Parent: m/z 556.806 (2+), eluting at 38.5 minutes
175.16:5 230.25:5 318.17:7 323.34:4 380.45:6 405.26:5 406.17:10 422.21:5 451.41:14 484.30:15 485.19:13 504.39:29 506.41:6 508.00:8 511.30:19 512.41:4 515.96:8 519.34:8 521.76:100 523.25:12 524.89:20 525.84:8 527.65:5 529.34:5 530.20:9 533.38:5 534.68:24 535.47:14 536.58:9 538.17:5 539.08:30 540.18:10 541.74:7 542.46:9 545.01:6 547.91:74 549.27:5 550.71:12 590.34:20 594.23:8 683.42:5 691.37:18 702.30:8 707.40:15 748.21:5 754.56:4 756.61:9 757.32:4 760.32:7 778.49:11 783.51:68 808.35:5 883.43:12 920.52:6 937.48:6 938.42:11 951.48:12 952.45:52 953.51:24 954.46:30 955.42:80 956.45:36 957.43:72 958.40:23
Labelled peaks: 175.16 y1; 422.21 y3; 523.25 y4; 594.23 y5; 707.40 y6; 406.17 b1; 519.34 b2; 590.34 b3; 691.37 b4; 778.49 b5; 938.42 b6; 318.17 y2-NH3; 405.26 y3-NH3; 760.32 b5-H2O; 920.52 b6-H2O; 547.91 parent-H2O^2
Plausible peptides: {"[TMTpro]-TLATSC[Carbamidomethyl]R": 0.99}
PTMs: a TMTpro tag on the N-terminus and carbamidomethylation on C6
Calculated monoisotopic mass: 1111.5980 Da
Share of listed intensity explained: 20%
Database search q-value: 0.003
Organism: Homo sapiens
Observed mass: 1111.597 Da
Order taken from the database: none

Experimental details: Species of origin: Homo sapiens. The sample: strain: HEK293; material: streptavidin pulldown of cell lysate; extract: biotinylated proteins (BASU proximity labelling, streptavidin enrichment); mixed conditions: ZIKV sfRNA-BoxB or control RNA motif, Zika virus or mock infection. Proteolysis: trypsin. Tandem mass spectra were obtained on Q Exactive HF by means of CID fragmentation. Fragments were measured at unit resolution, so match them within 0.5 m/z.